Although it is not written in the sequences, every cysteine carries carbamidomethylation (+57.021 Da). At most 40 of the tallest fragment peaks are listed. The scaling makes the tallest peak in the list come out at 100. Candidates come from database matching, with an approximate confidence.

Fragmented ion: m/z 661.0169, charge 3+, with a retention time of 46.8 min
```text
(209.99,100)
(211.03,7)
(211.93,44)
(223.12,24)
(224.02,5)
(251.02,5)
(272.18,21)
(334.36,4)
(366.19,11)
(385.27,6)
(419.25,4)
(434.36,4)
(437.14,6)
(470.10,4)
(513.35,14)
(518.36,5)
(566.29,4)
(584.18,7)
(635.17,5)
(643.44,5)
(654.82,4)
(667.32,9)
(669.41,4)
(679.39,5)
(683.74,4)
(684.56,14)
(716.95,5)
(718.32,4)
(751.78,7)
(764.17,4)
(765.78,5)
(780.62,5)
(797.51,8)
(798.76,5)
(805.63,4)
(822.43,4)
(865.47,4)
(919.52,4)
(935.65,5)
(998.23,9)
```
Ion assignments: 272.18 = y2, 385.27 = y3, 513.35 = y4, 684.56 = y5, 797.51 = y6, 251.02 = b2, 366.19 = b3, 437.14 = b4, 584.18 = b5, 667.32 = y5-NH3, 566.29 = b5-H2O, 679.39 = b6-H2O, 223.12 = a2
Match: SYDAFIASESLIK[+43.0058]QIPR (prob. 90%)
Monoisotopic mass: 1980.0316 Da | Precursor error: -1.4 ppm | Order not shown by the fragments: S1-Y2, I6-L11, P16-R17

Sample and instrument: Sample: Caenorhabditis elegans. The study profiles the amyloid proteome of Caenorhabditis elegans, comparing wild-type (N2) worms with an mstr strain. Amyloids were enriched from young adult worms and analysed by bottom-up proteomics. Experimental condition: strain: N2; genotype: wild type; material: whole worms; time: young adult; extract: amyloid enrichment (water-recovered, NaCl-precipitated insoluble fraction). The digesting enzyme was trypsin. The measurements used Orbitrap Fusion Lumos as the mass spectrometer and HCD for fragmentation. The fragment scans are low resolution (about ±0.5 m/z).